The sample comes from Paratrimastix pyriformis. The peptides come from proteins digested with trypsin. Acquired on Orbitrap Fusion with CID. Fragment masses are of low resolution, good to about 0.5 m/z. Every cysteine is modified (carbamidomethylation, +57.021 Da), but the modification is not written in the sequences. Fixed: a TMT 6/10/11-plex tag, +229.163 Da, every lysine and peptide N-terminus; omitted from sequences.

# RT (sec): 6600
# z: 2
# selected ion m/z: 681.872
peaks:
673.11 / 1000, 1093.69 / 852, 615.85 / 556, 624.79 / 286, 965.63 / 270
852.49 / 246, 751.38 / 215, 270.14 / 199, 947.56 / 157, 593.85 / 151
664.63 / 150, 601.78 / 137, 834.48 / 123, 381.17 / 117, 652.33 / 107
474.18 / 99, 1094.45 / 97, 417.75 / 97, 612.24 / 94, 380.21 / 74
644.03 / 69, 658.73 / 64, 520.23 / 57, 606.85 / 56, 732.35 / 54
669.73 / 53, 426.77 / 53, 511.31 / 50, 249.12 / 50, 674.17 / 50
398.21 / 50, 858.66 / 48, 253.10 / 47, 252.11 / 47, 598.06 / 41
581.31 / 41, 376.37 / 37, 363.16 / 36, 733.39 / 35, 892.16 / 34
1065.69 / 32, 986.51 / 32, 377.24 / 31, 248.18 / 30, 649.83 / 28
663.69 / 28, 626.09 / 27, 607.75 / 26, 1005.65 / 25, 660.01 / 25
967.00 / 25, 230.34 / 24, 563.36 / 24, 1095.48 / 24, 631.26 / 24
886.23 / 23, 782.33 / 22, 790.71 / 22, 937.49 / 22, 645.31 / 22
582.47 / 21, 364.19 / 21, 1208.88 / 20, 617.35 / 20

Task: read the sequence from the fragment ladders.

The precursor m/z of 681.872 at charge 2+ translates to a neutral mass of 1361.729 Da.

y series, reading in from the C-terminus, initial value water plus a proton (19.018):
y2 270.14: +251.12 = maybe H + N; order not shown
y3 398.21: +128.07 = Q
y4 511.31: +113.10 = L/I
y5 612.24: +100.93 = T
y7 782.33: +170.09 = maybe A + V, or G + L/I; order not shown
y9 986.51: +204.18 = maybe F + G, or G + M(+15.99); order not shown
Taking the last y ion from MH+ leaves 376.23 = F with the terminal +229.16

Here is the b series, read from the N-terminus and starting from a proton (1.007):
b? 581.31: +580.30 = a gap (residues unknown)
b? 652.33: +71.02 = A
b? 751.38: +99.05 = V
b? 852.49: +101.11 = T
b? 965.63: +113.14 = L/I
b? 1093.69: +128.06 = Q
From the last b ion to the whole peptide (MH+ - H2O): 251.04 = maybe H + N; order not shown

So far the sequence reads F[204.18 Da]AVTLQ[251.12 Da], with masses in place of the unread parts. Each L may be isoleucine.

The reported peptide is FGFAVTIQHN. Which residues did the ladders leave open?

- GF: calculated 204.090, observed 204.18
- HN: calculated 251.102, observed 251.12
Whole peptide: calculated 1361.729 Da, measured 1361.729.

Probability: 0.99
Annotated peaks: 673.11 is p-H2O 2+ | 1093.69 is b8 | 615.85 is b9 2+ | 965.63 is b7 | 852.49 is b6 | 751.38 is b5 | 270.14 is y2 | 947.56 is b7-H2O | 834.48 is b6-H2O | 381.17 is y3-NH3 | 652.33 is b4 | 612.24 is y5 | 380.21 is y3-H2O | 511.31 is y4 | 398.21 is y3 | 253.10 is y2-NH3 | 252.11 is y2-H2O | 581.31 is b3 | 986.51 is y9 | 563.36 is b3-H2O | 782.33 is y7